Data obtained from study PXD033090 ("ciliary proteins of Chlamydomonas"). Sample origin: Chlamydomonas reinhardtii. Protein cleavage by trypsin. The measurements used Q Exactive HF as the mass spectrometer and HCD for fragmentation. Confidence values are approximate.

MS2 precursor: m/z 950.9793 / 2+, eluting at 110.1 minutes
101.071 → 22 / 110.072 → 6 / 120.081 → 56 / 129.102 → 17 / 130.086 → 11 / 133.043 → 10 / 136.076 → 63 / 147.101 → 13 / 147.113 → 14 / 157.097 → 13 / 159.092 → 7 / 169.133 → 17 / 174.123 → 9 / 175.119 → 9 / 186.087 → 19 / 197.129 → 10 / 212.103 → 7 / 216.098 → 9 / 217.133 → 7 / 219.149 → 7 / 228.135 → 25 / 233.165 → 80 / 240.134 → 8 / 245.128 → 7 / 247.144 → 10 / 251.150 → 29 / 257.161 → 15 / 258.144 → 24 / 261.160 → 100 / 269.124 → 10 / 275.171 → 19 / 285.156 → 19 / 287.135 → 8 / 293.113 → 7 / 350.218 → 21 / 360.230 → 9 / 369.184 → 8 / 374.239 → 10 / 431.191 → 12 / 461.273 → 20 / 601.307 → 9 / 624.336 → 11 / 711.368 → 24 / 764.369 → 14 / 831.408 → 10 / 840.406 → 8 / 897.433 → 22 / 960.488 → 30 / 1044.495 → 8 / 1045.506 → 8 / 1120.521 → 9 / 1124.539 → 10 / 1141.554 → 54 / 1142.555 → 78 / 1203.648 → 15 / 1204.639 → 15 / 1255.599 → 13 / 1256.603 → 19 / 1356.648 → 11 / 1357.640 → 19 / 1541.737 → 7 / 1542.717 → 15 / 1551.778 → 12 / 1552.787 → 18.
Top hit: LFVGQTNPFGESYSVQK
How sure: 99%
Mods: none
Molecular formula: C87H129N21O27
Cleavages seen: 14 of 16
Species: Chlamydomonas reinhardtii
Neutral mass: 1899.944 Da
Order taken from the database: L1-F2, G4-Q5
Peaks accounted for: y1 = 147.113, y2 = 275.171, y3 = 374.239, y4 = 461.273, y5 = 624.336, y6 = 711.368, y7 = 840.406, y8 = 897.433, y9 = 1044.495, y10 = 1141.554, y11 = 1255.599, y12 = 1356.648, y14 = 1541.737, b2 = 261.160, b3 = 360.230, y1-H2O = 129.102, y1-NH3 = 130.086, y2-H2O = 257.161, y2-NH3 = 258.144, a2 = 233.165, internal VG = 157.097, internal GQ = 186.087, internal NP = 212.103, internal TN = 216.098, internal PF-CO = 217.133, internal FV-CO = 219.149, internal VQ = 228.135, internal PF = 245.128, internal FV = 247.144, internal GQT-H2O = 269.124, internal VGQ = 285.156, internal GQT = 287.135, internal PFGE = 431.191, immonium Q = 101.071, immonium F = 120.081, immonium Y = 136.076, y9 isotope = 1045.506